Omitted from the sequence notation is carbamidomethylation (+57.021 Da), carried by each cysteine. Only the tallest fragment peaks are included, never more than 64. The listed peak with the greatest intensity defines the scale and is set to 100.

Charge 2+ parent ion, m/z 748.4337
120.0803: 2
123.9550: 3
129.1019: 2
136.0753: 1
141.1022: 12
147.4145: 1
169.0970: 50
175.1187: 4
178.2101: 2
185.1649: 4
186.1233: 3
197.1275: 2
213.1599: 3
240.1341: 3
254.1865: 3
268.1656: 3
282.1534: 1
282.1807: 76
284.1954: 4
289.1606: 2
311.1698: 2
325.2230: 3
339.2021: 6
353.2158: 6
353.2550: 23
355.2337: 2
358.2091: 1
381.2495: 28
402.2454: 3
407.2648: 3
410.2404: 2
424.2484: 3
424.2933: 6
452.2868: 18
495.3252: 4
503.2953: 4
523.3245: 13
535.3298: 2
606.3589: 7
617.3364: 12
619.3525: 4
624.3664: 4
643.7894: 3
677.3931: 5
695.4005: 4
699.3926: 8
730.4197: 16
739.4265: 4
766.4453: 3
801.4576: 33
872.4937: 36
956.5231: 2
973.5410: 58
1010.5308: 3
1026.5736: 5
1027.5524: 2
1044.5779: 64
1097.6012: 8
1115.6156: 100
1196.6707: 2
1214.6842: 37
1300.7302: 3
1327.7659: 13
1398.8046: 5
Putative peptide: PALVAATAALNTLNR (0.99)
Molecular formula: C65H114N20O20; Cleavages seen: 14 of 14; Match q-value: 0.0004; Neutral mass: 1494.853 Da; Residues the ladder does not order: none
Interpreted peaks: 141.1022: a2, 169.0970: b2, 175.1187: y1, 185.1649: LV-CO internal, 213.1599: LV internal, 254.1865: a3, 282.1807: b3, 284.1954: ALV internal, 289.1606: y2, 353.2550: a4, 355.2337: ALVA internal, 381.2495: b4, 402.2454: y3, 424.2933: a5, 452.2868: b5, 495.3252: a6, 503.2953: y4, 523.3245: b6, 606.3589: b7-H2O, 617.3364: y5, 624.3664: b7, 677.3931: b8-H2O, 730.4197: y6, 739.4265: parent-H2O^2+, 766.4453: b9, 801.4576: y7, 872.4937: y8, 956.5231: y9-NH3, 973.5410: y9, 1026.5736: y10-H2O, 1027.5524: y10-NH3, 1044.5779: y10, 1097.6012: y11-H2O, 1115.6156: y11, 1196.6707: y12-H2O, 1214.6842: y12, 1327.7659: y13, 1398.8046: y14

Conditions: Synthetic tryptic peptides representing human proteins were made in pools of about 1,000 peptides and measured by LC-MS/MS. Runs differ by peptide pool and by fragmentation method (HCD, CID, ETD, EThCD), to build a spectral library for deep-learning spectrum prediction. Precursors were fragmented using HCD; instrument: Orbitrap Fusion ETD. Material: synthetic peptides.